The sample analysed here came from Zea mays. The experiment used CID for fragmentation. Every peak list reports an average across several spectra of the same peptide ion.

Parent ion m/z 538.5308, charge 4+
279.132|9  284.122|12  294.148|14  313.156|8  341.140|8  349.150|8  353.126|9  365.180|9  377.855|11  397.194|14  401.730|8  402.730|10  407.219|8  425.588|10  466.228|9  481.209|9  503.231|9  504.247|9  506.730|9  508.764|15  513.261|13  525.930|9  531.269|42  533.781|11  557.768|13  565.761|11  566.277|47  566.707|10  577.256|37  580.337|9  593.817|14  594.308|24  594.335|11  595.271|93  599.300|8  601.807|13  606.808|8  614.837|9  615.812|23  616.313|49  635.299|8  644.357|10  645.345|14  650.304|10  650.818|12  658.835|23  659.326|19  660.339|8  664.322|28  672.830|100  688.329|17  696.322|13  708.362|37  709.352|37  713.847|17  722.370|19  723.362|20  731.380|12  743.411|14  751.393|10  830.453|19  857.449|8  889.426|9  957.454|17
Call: KTNLHHVWDVNVIETAM[Oxidation]K
Assignment confidence: 99%
Also possible: nothing close
Modifications: oxidation on M17 | Formula: C95H151N27O28S | Calculated monoisotopic mass: 2150.0943 Da | Share of listed intensity explained: 53% | Order taken from the database: K1-H5, M17-K18
Labelled peaks:
279.132|9 [?]  284.122|12 [?]  294.148|14 [y2]  313.156|8 [?]  341.140|8 [?]  349.150|8 [?]  353.126|9 [?]  365.180|9 [y3]  377.855|11 [b9+++]  397.194|14 [?]  401.730|8 [?]  402.730|10 [?]  407.219|8 [b7-NH3++]  425.588|10 [?]  466.228|9 [y4]  481.209|9 [?]  503.231|9 [?]  504.247|9 [?]  506.730|9 [?]  508.764|15 [b8++]  513.261|13 [?]  525.930|9 [?]  531.269|42 [y5-CH4SO]  533.781|11 [?]  557.768|13 [b9-NH3++]  565.761|11 [?]  566.277|47 [b9++]  566.707|10 [?]  577.256|37 [y5-H2O]  580.337|9 [?]  593.817|14 [?]  594.308|24 [?]  594.335|11 [b5]  595.271|93 [y5]  599.300|8 [?]  601.807|13 [?]  606.808|8 [b10-H2O++]  614.837|9 [?]  615.812|23 [b10++]  616.313|49 [?]  635.299|8 [?]  644.357|10 [y6-CH4SO]  645.345|14 [?]  650.304|10 [?]  650.818|12 [?]  658.835|23 [?]  659.326|19 [?]  660.339|8 [?]  664.322|28 [b11-NH3++]  672.830|100 [b11++]  688.329|17 [?]  696.322|13 [?]  708.362|37 [y6]  709.352|37 [?]  713.847|17 [b12-NH3++]  722.370|19 [b12++]  723.362|20 [?]  731.380|12 [b6]  743.411|14 [y7-CH4SO]  751.393|10 [?]  830.453|19 [b7]  857.449|8 [?]  889.426|9 [?]  957.454|17 [?]